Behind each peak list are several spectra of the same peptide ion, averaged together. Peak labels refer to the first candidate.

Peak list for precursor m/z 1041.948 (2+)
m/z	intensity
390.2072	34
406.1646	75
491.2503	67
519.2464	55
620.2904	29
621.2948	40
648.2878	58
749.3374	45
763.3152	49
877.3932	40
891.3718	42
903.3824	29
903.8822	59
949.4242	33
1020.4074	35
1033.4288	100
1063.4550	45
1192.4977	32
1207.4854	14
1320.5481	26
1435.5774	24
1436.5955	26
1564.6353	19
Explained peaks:
- y3, 390.2072
- y4, 491.2503
- y5, 620.2904
- y6, 749.3374
- y7, 877.3932
- y9, 1063.4550
- y10, 1192.4977
- y11, 1320.5481
- y12, 1435.5774
- y13, 1564.6353
- y15^2+, 903.3824
- b3, 406.1646
- b4, 519.2464
- b5, 648.2878
- b6, 763.3152
- b7, 891.3718
- b8, 1020.4074
- parent-NH3^2+, 1033.4288
- y15^2+ 13C, 903.8822
- y12 13C, 1436.5955
Best match: YNQLEDQEDAQEETGWK [0.99]
Modifications: none | Elemental formula: C88H127N23O36 | Calculated mass: 2081.8814 Da | Residues the ladder does not order: Y1-N2, D9-A10, G15-K17

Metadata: Sample origin: Zea mays. The peptide ions were fragmented by CID.